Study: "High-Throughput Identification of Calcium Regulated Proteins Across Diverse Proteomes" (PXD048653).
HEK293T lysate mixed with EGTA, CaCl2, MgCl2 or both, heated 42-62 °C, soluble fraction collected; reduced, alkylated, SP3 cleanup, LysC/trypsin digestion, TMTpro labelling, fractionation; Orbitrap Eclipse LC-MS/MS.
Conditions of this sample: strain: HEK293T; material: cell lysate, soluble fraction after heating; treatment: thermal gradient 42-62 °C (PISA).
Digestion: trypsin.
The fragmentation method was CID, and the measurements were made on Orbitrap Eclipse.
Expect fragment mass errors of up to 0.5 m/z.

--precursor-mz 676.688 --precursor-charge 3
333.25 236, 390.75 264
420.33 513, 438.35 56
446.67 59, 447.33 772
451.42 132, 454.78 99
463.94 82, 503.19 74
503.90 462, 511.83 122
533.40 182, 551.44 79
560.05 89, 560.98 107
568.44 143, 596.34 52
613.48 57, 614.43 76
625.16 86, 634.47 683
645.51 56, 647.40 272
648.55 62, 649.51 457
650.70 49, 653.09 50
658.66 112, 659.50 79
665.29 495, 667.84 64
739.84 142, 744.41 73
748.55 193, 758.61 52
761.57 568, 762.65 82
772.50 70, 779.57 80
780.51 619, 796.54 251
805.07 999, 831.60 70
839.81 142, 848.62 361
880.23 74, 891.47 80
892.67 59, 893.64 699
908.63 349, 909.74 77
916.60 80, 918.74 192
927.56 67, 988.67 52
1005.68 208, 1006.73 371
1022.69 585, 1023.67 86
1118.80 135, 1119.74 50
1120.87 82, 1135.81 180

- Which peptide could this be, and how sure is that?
  (+304.21)-TNEMLLNFNNLSSAR
Posterior probability: 99%

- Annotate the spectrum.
  333.25 [y3]; 420.33 [y4]; 533.40 [y5]; 647.40 [y6]; 761.57 [y7]; 908.63 [y8]; 454.78 [y8++]; 1022.69 [y9]; 511.83 [y9++]; 1135.81 [y10]; 568.44 [y10++]; 625.16 [y11++]; 649.51 [b3]; 780.51 [b4]; 893.64 [b5]; 1006.73 [b6]; 1120.87 [b7]; 560.98 [b7++]; 634.47 [b8++]; 748.55 [b10++]; 805.07 [b11++]; 848.62 [b12++]; 927.56 [b14++]; 988.67 [b6-H2O]; 839.81 [b12-H2O++]; 918.74 [b14-H2O++]; 648.55 [y6 13C]; 650.70 [b3 13C]; 762.65 [y7 13C]; 909.74 [y8 13C]; 1023.67 [y9 13C]

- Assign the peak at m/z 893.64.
  The m/z 893.64 peak is b5, meaning the first 5 residues (TNEML), charge 1+.

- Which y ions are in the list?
  y3, y4, y5, y6, y7, y8, y9, y10 and y11.